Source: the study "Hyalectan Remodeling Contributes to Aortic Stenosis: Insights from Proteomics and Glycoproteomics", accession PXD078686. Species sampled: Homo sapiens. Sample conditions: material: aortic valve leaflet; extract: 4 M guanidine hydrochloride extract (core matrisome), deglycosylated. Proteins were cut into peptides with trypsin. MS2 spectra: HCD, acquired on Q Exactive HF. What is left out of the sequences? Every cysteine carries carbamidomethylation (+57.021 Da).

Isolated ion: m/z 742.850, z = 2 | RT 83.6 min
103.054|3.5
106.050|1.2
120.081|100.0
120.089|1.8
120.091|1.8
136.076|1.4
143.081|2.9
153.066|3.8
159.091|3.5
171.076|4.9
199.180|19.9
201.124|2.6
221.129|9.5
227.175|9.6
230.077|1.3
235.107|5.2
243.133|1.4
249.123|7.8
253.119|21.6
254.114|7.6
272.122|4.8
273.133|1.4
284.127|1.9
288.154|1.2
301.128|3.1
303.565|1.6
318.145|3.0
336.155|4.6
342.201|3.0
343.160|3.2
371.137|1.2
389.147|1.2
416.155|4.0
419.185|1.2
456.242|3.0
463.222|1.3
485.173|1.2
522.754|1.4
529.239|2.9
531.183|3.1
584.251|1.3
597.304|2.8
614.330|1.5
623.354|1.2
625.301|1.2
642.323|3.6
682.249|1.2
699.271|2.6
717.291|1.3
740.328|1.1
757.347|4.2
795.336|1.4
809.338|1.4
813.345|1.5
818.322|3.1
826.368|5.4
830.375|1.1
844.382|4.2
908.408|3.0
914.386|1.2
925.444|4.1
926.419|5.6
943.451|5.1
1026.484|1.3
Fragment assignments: immonium F 120.081; y(2) 253.119; a(2) 199.180; b(2) 227.175; int(TF-CO) 221.129; int(TF) 249.123; b(8)-NH3 926.419; b(7)-H2O 826.368; y(2)-H2O 235.107; b(8) 943.451; y(3)-H2O 336.155; b(7) 844.382; b(6) 757.347; b(8)-H2O 925.444; int(DNW) 416.155; b(5) 642.323; immonium W 159.091; int(LDN) 343.160; int(DNWD) 531.183; int(NW) 301.128; b(3) 342.201; b(4) 456.242; int(LDNW) 529.239; int(VT) 201.124; a(5) 614.330; int(NW-CO) 273.133; int(DN) 230.077; b(9)-H2O 1026.484; b(5)-NH3 625.301; int(WDS) 389.147; y(1) 106.050; int(WDS-H2O) 371.137; int(SVT) 288.154; b(6)-NH3 740.328
What it could be: {"LLDNWDSVTSTFS": "99%"}
Modifications: none; Share of listed intensity explained: 79%; Protein match: Apolipoprotein A-I (APOA1, P02647); Location: 70-82; Taxon: Homo sapiens; Neutral mass: 1483.685 Da; Termini: one end was not made by the enzyme; Residues whose order the peaks leave open: T9-T11